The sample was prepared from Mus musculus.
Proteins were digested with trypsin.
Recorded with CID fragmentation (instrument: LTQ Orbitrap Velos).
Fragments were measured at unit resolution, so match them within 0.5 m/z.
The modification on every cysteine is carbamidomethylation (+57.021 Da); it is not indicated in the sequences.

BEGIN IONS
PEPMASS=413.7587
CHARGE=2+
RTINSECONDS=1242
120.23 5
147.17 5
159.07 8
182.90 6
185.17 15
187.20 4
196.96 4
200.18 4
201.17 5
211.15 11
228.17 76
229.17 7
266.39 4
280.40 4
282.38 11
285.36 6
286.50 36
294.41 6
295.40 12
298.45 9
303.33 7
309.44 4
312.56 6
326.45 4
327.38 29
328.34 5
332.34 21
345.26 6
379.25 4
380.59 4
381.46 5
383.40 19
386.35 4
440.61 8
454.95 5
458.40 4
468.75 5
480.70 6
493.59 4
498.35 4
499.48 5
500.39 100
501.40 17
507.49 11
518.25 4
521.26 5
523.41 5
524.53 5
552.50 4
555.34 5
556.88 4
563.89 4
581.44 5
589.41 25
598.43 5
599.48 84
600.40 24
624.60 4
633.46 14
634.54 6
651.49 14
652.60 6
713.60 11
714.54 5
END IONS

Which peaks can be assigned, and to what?
185.17 = y1 +R(+10.01), 286.50 = y2 +T, 500.39 = y4 +TI, 599.48 = y5 +V, 713.60 = y6 +N, 228.17 = b2 +LN, 327.38 = b3 +V, 581.44 = y5-H2O, 211.15 = b2-NH3, 523.41 = b5-H2O, 200.18 = a2, 501.40 = y4 isotope, 600.40 = y5 isotope, 714.54 = y6 isotope

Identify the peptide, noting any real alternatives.
LNVTITR(+10.01), near certain

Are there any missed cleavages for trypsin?
It has none.

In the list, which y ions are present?
y1, y2, y4, y5 and y6.

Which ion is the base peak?
It is y4 at m/z 500.39: the last 4 residues (TITR), charge 1+.

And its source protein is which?
Probable helicase senataxin (Setx, A2AKX3), residues 2384 to 2390.